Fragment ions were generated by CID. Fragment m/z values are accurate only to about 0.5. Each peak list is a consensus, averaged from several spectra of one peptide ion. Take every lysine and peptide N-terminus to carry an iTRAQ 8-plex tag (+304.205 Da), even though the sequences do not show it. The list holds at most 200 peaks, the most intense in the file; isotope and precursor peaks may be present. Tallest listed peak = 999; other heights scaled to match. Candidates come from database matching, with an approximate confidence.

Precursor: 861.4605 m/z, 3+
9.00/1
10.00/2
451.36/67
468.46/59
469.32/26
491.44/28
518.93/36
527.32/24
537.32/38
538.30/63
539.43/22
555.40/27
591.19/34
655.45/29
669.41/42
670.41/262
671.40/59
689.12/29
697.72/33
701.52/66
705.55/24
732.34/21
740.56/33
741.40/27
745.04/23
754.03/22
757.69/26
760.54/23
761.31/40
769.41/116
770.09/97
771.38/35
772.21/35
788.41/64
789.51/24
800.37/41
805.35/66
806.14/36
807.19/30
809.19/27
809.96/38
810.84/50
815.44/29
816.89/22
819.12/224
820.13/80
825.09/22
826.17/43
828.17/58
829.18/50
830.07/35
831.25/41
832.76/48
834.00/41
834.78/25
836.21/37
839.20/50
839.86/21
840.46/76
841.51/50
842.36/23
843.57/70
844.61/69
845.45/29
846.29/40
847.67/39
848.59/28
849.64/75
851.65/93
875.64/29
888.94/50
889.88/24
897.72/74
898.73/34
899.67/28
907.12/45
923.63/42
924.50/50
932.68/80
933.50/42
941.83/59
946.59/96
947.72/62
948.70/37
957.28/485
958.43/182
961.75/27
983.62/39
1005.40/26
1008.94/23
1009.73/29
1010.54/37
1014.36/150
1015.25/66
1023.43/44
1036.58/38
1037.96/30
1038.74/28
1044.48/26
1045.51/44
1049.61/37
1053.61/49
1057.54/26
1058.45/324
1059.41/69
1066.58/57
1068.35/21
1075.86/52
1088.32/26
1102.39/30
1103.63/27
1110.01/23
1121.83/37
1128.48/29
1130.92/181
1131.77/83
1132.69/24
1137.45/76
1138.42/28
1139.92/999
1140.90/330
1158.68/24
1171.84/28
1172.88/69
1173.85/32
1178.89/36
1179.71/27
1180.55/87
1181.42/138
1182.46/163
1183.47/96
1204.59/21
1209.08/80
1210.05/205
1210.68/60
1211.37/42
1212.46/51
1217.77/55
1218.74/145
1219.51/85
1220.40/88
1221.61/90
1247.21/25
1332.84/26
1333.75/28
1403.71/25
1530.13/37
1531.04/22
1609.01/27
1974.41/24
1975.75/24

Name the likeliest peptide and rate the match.
YSDVQRPVSGSGVASSYSK (confidence 0.99)

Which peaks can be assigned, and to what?
- 451.36: y1
- 701.52: y3
- 788.41: y4
- 875.64: y5
- 946.59: y6
- 1045.51: y7
- 1333.75: y11
- 843.57: y14^2
- 957.28: y16^2
- 1058.45: y18^2
- 468.46: b1
- 555.40: b2
- 670.41: b3
- 1053.61: b6
- 819.12: b13^2
- 537.32: b2-H2O
- 1221.61: a8
- 769.41: b4 or b12^2
- 1014.36: b17-H2O^2 or y17^2
- 469.32: b1+i
- 671.40: b3+i
- 789.51: y4+i
- 947.72: y6+i

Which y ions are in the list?
y1, y3, y4, y5, y6, y7, y11, y14, y16 and y18.

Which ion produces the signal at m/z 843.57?
At m/z 843.57: y14^2, corresponding to the last 14 residues (RPVSGSGVASSYSK), charge 2+.

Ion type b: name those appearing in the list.
b1, b2, b3, b6 and b13.

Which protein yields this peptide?
YTH domain-containing protein ECT2 (ECT2, Q9LJE5), residues 260 to 278.